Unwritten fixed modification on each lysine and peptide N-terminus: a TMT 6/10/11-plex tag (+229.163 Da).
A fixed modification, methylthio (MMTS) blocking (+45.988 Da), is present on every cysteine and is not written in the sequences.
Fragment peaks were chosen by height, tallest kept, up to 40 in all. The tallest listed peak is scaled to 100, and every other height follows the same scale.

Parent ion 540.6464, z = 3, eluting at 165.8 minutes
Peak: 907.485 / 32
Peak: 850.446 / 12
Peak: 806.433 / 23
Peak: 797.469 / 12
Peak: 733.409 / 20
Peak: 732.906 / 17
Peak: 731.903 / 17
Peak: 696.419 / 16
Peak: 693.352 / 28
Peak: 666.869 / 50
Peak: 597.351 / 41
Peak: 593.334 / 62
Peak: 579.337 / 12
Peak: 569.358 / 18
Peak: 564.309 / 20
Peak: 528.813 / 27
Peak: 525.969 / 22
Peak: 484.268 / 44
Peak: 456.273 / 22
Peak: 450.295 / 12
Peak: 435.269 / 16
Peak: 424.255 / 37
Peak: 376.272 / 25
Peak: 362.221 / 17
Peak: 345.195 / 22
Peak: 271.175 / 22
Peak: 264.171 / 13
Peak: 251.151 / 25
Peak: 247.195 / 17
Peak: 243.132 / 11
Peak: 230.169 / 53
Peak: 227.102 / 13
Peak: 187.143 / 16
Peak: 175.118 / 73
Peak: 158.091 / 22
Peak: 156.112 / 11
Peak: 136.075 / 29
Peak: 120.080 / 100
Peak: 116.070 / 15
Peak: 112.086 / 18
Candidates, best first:
* DRLVTLEEFLR (confidence 0.99)
Modified residues: only the fixed ones; Elemental formula: C70[13C]4H123N18[15N]O21; Precursor mass error: -4.4 ppm; Cleavages seen: 9 of 10; Neutral mass: 1618.917 Da; Order taken from the database: L3-V4
Matched peaks:
imm(F) 120.080
y1+ 175.118
b8++ 593.334
cleaved tag 230.169
b9++ 666.869
b2-NH3+ 484.268
b3-NH3+ 597.351
y7+ 907.485
y5+ 693.352
b7++ 528.813
b2++ 251.151
y6+ 806.433
y1-NH3+ 158.091
b1+ 345.195
y2-NH3+ 271.175
y4+ 564.309
imm(R-NH3) 112.086
y3+ 435.269
b4-NH3+ 696.419
b5-NH3+ 797.469
internal-LE 243.132

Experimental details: Species listed for the study: Mus musculus and Rattus norvegicus. Protease for the digest: trypsin. The instrument was Q Exactive HF.